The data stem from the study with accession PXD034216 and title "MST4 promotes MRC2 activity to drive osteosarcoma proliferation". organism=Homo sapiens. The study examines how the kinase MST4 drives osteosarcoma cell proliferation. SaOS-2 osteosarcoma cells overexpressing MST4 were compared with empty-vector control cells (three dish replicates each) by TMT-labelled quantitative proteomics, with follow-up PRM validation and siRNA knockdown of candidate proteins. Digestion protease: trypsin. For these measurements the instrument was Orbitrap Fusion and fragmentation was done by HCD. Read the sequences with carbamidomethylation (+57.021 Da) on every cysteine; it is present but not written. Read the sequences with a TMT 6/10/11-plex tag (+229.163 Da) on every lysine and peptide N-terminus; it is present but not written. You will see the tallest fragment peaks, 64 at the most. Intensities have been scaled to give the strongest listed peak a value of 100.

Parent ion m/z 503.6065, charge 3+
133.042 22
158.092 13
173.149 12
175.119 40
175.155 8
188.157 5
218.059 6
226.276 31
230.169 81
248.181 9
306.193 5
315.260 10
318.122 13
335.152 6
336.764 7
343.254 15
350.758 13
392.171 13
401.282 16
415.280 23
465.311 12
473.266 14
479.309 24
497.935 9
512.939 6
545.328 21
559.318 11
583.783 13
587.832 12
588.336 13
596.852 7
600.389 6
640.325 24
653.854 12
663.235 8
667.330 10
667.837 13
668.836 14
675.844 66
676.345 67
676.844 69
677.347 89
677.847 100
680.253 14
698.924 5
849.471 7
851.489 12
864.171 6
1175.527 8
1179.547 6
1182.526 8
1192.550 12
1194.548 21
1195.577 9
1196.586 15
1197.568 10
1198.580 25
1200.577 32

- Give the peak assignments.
  175.119 = y1, 335.152 = y2, 392.171 = y3, 680.253 = y5, 583.783 = y7^2, 343.254 = b1, 350.758 = b2^2, 415.280 = b3^2, 479.309 = b4^2, 559.318 = b5^2, 587.832 = b6^2, 158.092 = y1-NH3, 318.122 = y2-NH3, 663.235 = y5-NH3, 315.260 = a1, 497.935 = parent-NH3^3, 133.042 = imm C(cam), 230.169 = whole tag, 588.336 = b6^2 isotope

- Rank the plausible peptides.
  1. LKEQCGCR [0.99]

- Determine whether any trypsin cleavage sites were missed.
  missed=1; after K2.